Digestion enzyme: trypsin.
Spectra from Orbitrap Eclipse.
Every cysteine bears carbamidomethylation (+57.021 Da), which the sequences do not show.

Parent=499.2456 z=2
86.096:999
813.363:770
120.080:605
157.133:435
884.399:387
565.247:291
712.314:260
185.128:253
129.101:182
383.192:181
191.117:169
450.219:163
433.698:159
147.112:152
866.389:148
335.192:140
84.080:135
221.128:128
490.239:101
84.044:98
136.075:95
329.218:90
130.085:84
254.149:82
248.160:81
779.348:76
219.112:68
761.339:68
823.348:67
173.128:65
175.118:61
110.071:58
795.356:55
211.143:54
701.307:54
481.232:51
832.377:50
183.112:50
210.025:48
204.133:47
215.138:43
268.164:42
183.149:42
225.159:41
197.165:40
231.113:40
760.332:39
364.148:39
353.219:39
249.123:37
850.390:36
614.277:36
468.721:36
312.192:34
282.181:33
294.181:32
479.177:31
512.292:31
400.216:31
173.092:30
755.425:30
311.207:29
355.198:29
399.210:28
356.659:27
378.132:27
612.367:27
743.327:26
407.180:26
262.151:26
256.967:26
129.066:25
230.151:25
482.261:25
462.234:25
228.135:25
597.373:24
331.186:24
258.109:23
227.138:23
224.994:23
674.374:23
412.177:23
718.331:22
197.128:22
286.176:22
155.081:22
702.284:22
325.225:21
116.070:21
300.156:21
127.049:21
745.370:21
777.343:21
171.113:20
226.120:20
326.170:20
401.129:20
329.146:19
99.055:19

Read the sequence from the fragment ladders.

The neutral mass of the precursor (m/z 499.2456, 2+) is 996.477 Da.

y-ion series, C-terminus onward, starting at 19.018 (water plus a proton):
y1 147.112: +128.094 = K
y2 248.160: +101.048 = T
y3 335.192: +87.032 = S
y4 450.219: +115.027 = D
y5 565.247: +115.028 = D
y6 712.314: +147.067 = F
y7 813.363: +101.049 = T
y8 884.399: +71.036 = A
Gap from the last y ion to MH+: 113.08 = L/I

From a start of one proton (1.007), the b ions read from the N-terminal end:
b2 185.128: +184.121 = possibly A + L/I
b3 286.176: +101.048 = T

matched_peptide = IATFDDSTK; calculated_mass = 996.476 Da. The masses do not tell L from I, so that choice is not read from the ladders.

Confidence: firm, 99%
Fragment ions: 147.112 -> y1; 248.160 -> y2; 335.192 -> y3; 450.219 -> y4; 565.247 -> y5; 712.314 -> y6; 356.659 -> y6²⁺; 813.363 -> y7; 407.180 -> y7²⁺; 884.399 -> y8; 185.128 -> b2; 286.176 -> b3; 129.101 -> y1-H2O; 130.085 -> y1-NH3; 230.151 -> y2-H2O; 795.356 -> y7-H2O; 866.389 -> y8-H2O; 433.698 -> y8-H2O²⁺; 268.164 -> b3-H2O; 157.133 -> a2; 490.239 -> p-H2O²⁺; 155.081 -> AT-H2O internal; 173.092 -> AT internal; 221.128 -> TF-CO internal; 231.113 -> TF-H2O internal; 249.123 -> TF internal; 364.148 -> TFD internal; 479.177 -> TFDD internal; 84.080 -> imm(K-NH3); 86.096 -> imm(L/I); 120.080 -> imm(F)